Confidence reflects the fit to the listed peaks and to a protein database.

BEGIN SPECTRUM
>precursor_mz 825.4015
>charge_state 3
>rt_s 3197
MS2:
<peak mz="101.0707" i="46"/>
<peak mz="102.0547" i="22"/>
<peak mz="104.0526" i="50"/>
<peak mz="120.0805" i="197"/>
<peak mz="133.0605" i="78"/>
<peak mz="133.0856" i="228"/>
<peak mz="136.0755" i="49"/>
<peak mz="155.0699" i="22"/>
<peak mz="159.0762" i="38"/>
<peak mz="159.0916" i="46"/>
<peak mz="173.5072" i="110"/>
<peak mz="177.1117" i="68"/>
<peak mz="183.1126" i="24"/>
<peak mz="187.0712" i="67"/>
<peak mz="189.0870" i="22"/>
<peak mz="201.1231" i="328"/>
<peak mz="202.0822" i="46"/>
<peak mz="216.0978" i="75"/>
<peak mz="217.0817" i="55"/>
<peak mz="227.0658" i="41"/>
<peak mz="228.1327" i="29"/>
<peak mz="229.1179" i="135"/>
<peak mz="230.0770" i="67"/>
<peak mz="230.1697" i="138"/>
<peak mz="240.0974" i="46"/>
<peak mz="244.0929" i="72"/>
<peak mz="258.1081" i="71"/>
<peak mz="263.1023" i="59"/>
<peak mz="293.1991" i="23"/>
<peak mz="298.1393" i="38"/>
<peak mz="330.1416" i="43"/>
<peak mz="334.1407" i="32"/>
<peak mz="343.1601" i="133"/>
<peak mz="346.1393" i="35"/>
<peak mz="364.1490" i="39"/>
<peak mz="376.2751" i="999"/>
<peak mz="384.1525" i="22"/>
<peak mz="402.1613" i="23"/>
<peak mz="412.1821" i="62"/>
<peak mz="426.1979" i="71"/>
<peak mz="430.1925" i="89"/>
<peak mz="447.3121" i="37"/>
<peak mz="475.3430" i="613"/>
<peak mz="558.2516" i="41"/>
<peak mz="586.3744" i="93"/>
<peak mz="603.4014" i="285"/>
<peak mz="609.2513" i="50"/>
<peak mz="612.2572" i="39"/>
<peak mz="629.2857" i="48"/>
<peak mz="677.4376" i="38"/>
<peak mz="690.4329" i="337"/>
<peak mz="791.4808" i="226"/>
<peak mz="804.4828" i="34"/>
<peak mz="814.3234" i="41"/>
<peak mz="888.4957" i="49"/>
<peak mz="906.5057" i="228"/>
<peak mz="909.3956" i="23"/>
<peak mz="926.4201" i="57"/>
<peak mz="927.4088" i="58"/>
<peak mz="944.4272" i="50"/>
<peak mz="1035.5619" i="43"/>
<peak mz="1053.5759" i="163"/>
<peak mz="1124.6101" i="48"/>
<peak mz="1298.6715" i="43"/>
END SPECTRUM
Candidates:
1) DLNSQADSLMTSSAFDTSQVK[TMT6plex] (prob. 0.99)
Error: -0.8 ppm; Explained intensity: 80%; Organism: Homo sapiens; Precursor neutral mass: 2473.183 Da
Peak assignments: 101.07 = imm(Q), 104.05 = imm(M), 120.08 = imm(F), 159.08 = internal SA, 187.07 = internal AD, 189.09 = internal TS, 201.12 = a2, 202.08 = internal NS, 216.10 = internal SQ, 217.08 = internal DT, 228.13 = internal LN, 229.12 = b2, 230.17 = whole tag, 263.10 = internal FD, 330.14 = internal NSQ, 334.14 = internal AFD, 343.16 = b3, 346.14 = internal FDT-H2O, 364.15 = internal FDT, 376.28 = y1, 402.16 = internal SQAD, 412.18 = b4-H2O, 430.19 = b4, 475.34 = y2, 558.25 = b5, 586.37 = y3-NH3, 603.40 = y3, 612.26 = b6-NH3, 629.29 = b6, 690.43 = y4, 791.48 = y5, 814.32 = b8-NH3, 888.50 = y6-H2O, 906.51 = y6, 926.42 = b9-H2O, 927.41 = b9-NH3, 944.43 = b9, 1035.56 = y7-H2O, 1053.58 = y7, 1124.61 = y8, 1298.67 = y10

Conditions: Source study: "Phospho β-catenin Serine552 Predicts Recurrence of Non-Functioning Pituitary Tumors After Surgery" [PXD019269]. The sample was prepared from Homo sapiens. Phosphoproteomic comparison of non-functioning pituitary neuroendocrine tumours grouped as non-invasive/non-recurrent, invasive and recurrent, aiming to find phosphorylation markers of recurrence after surgery. Tumour lysates were pooled per subgroup, TMT 4-plex labelled, combined, fractionated into 12 fractions and each fraction run in duplicate. The sample: material: pituitary tumour tissue; clinical group: non-functioning pituitary tumour; extract: TiO2 phosphopeptide enrichment; tmt channels: non-invasive/non-recurrent (126), invasive (127, 129), recurrent (130); fraction: bRPLC fraction 12. Protease used: trypsin. Fragmentation: HCD; instrument: LTQ Orbitrap.